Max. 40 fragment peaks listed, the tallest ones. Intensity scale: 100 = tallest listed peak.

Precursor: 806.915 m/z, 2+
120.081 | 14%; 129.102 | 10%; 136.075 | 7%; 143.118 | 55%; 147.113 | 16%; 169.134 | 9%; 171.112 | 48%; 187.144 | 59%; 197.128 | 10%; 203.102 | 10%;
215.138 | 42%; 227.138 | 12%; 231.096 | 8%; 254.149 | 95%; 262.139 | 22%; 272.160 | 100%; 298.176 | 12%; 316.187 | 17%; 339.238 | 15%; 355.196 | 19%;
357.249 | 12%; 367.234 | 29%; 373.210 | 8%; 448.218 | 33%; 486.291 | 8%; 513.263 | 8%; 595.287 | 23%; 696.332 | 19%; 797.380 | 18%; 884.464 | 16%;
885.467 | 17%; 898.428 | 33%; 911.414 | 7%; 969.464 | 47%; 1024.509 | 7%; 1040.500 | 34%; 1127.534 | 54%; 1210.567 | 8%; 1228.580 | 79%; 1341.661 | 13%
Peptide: GITITSAATTTFWDK (prob. 0.99)
Elemental formula: C73H113N17O24; Cleavages seen: 13 of 14; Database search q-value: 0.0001
Peak assignments: 272.160 b3; 254.149 b3-H2O; 1228.580 y11; 187.144 int. IT-CO; 143.118 a2; 1127.534 y10; 171.112 b2; 969.464 y8; 215.138 int. IT; 1040.500 y9; 898.428 y7; 448.218 y3; 367.234 b4-H2O; 595.287 y4; 262.139 y2; 696.332 y5; 797.380 y6; 316.187 int. TIT; 147.113 y1; 120.081 imm(F); 1341.661 y12; 298.176 int. TIT-H2O; 203.102 int. TT; 129.102 y1-H2O; 197.128 int. IT-H2O; 373.210 int. ITSA; 1210.567 y11-H2O; 486.291 b5

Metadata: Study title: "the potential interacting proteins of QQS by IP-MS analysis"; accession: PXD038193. The sample was obtained from Arabidopsis thaliana. Experimental condition: material: anthers; time: flower stage 12-15; genotype: QQS overexpression (35S:QQS-Flag); extract: anti-FLAG immunoprecipitation. The proteins had been digested by trypsin. Fragmentation: HCD; instrument: LTQ.